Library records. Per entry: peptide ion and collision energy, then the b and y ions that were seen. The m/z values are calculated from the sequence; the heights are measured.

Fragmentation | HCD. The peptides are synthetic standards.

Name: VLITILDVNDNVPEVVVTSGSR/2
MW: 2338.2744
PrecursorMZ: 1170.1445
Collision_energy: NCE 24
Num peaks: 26
175.119 2 y1
213.160 1 b2
319.172 5 y3
326.244 1 b3
406.204 8 y4
427.292 12 b4
507.252 17 y5
540.376 16 b5
606.321 22 y6
653.460 10 b6
705.389 17 y7
768.487 13 b7
804.457 5 y8
867.555 9 b8
981.598 1 b9
1030.553 100 y10
1096.625 2 b10
1129.621 10 y11
1210.668 7 b11
1243.664 9 y12
1309.736 42 b12
1358.691 13 y13
1472.734 43 y14
1571.802 13 y15
1686.829 27 y16
1799.913 19 y17

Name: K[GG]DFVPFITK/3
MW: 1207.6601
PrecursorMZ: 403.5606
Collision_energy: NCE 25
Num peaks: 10
147.113 4 y1
248.160 9 y2
303.186 42 y5++
358.172 14 b2
361.245 12 y3
505.241 84 b3
508.313 11 y4
604.309 12 b4
605.366 100 y5
704.434 3 y6

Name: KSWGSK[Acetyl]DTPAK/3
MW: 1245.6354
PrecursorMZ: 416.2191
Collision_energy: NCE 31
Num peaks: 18
147.113 39 y1
158.105 4 y3++
216.134 7 b2
218.150 27 y2
315.203 100 y3
351.195 8 y6++
394.711 3 y7++
402.214 8 b3
416.250 53 y4
459.235 13 b4
466.727 1 b8++
531.277 52 y5
546.267 16 b5
701.383 9 y6
716.373 4 b6
788.415 1 y7
831.400 5 b7
845.436 3 y8

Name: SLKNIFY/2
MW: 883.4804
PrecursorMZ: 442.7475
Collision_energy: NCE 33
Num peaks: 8
182.081 100 y1
201.123 16 b2
329.150 19 y2
329.218 10 b3
443.261 68 b4
556.345 81 b5
684.372 15 y5
703.414 12 b6

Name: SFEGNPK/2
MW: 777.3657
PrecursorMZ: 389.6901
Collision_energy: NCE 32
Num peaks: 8
147.113 21 y1
208.119 15 y4++
235.108 13 b2
244.166 100 y2
358.208 6 y3
415.230 36 y4
544.273 81 y5
691.341 6 y6

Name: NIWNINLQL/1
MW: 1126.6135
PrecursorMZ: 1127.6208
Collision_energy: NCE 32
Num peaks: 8
228.134 97 b2
260.160 15 y2
373.245 6 y3
414.214 100 b3
528.257 96 b4
641.341 80 b5
755.383 16 b6
868.468 31 b7

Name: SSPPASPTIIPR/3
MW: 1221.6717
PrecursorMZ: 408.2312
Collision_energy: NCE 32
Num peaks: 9
175.071 39 b2
175.119 36 y1
272.172 100 y2
385.256 56 y3
498.340 15 y4
599.388 17 y5
696.440 9 y6
783.472 10 y7
951.562 8 y9